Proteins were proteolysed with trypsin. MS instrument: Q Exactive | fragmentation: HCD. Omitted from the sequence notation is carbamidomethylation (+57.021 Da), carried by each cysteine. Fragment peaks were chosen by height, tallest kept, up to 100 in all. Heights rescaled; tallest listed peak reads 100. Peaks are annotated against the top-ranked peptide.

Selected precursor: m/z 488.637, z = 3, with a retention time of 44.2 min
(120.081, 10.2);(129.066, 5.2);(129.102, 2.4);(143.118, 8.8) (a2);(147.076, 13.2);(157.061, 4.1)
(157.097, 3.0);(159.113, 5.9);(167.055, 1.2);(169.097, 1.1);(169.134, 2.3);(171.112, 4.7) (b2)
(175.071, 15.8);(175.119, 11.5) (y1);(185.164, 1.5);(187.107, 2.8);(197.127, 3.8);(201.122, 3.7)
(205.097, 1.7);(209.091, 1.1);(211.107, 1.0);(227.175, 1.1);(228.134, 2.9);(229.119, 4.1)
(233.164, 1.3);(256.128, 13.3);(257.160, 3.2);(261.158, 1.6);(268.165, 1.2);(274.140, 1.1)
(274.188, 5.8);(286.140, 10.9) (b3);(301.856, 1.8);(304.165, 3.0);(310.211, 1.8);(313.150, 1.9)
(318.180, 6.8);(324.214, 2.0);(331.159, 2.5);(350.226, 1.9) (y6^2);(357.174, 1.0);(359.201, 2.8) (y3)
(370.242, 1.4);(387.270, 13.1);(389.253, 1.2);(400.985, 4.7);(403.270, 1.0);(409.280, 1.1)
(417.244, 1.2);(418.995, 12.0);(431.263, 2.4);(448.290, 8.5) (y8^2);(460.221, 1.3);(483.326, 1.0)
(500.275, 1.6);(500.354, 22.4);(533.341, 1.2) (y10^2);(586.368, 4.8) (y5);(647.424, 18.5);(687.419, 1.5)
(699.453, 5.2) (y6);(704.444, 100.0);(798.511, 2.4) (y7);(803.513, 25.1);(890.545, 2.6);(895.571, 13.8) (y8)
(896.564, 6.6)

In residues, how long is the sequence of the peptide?
Its length is 14 residues.

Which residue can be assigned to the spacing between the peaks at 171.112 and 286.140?
A residue mass of 115.027, that of aspartate (D), matches the observed gap of 115.028.

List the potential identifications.
1. VADLGLPVIVKPSR (confidence 99%)

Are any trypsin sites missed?
It has none.

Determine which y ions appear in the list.
y1, y3, y5, y6, y7, y8 and y10.

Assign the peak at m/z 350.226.
The identity of the m/z 350.226 peak is y6^2: the last 6 residues (IVKPSR), charge 2+.